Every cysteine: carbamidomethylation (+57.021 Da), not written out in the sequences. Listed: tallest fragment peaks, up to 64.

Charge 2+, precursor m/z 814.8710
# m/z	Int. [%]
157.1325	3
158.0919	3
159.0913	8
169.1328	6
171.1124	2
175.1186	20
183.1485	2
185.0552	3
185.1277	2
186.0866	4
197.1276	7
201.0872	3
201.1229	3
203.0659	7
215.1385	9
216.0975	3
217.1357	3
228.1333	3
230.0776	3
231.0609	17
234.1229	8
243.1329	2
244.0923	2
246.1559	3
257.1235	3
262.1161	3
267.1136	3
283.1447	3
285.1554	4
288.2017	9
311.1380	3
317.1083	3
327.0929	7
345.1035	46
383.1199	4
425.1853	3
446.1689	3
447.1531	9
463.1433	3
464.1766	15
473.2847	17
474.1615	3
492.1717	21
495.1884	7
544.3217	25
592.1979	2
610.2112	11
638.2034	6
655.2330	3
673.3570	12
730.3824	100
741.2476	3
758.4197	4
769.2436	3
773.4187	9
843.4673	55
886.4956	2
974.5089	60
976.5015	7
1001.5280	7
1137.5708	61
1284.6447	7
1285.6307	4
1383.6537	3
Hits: {"DDNFYMLGEAGQIR": "99%"}
Modifications: none
Precursor mass error: -1.6 ppm
From protein: Electron transfer flavoprotein-ubiquinone oxidoreductase (SPO0316, Q5LXA0)
Residues: 82-95
Marked peaks: [(158.09, "y1-17"), (171.11, "internal LG"), (175.12, "y1"), (186.09, "internal GQ"), (201.09, "internal EA"), (203.07, "a2"), (230.08, "internal DN"), (231.06, "b2"), (234.12, "internal NF-28"), (257.12, "internal AGQ"), (262.12, "internal NF"), (283.14, "internal FY-28"), (288.20, "y2"), (311.14, "internal FY"), (317.11, "a3"), (327.09, "b3-18"), (345.10, "b3"), (464.18, "a4"), (473.28, "y4"), (474.16, "b4-18"), (492.17, "b4"), (544.32, "y5"), (638.20, "b5-17"), (655.23, "b5"), (673.36, "y6"), (730.38, "y7"), (769.24, "b6-17"), (843.47, "y8"), (974.51, "y9"), (1137.57, "y10"), (1284.64, "y11")]

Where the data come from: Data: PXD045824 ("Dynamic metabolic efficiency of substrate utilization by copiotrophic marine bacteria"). The study's record names Alteromonas macleodii and Ruegeria pomeroyi DSS-3. Sample details: strain: DSS-3; material: cells; medium: acetate. For digestion, trypsin was used. The mass spectrometer was Orbitrap Fusion.